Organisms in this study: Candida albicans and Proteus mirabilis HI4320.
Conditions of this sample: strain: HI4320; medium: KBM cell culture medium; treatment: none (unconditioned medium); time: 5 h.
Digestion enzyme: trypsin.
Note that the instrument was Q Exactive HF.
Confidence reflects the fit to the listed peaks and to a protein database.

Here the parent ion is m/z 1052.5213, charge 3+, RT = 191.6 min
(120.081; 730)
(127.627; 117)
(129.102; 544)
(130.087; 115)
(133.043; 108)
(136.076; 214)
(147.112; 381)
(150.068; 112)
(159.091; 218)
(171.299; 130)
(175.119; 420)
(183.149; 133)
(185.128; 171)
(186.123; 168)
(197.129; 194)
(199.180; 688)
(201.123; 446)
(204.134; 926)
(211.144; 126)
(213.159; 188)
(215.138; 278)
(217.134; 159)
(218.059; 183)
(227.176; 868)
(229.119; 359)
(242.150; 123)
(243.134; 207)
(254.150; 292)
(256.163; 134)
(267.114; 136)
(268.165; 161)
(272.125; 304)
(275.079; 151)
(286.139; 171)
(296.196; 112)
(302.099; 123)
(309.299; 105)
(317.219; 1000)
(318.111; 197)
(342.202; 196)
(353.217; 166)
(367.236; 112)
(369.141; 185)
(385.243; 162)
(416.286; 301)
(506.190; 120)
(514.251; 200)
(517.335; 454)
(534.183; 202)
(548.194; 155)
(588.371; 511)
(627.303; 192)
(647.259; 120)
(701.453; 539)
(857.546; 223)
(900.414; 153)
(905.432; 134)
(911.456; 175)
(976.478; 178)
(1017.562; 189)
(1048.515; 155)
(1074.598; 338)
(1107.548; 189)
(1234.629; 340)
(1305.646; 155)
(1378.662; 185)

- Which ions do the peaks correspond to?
  immonium F 120.08 | y1-18 129.10 | y1-17 130.09 | immonium C(cam) 133.04 | y1 147.11 | int. IA 185.13 | y2-18 186.12 | a2 199.18 | int. LS 201.12 | y2 204.13 | int. VI 213.16 | int. C[+57.0215]G 218.06 | b2 227.18 | int. DL 229.12 | int. VGD 272.13 | int. GC[+57.0215]G 275.08 | int. GDL 286.14 | int. DDA 302.10 | y3 317.22 | int. DAM 318.11 | int. DLL 342.20 | int. VIAT 385.24 | y4 416.29 | y5 517.34 | y6 588.37 | y7 701.45 | y9 857.55 | y10 1017.56 | y11 1074.60 | b10 1107.55 | y12 1234.63 | y13 1305.65 | b13 1378.66

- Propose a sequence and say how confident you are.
  LLLSTFDDAMVGDLLDMAC[+57.0215]GC[+57.0215]GVIATVLGK (99%)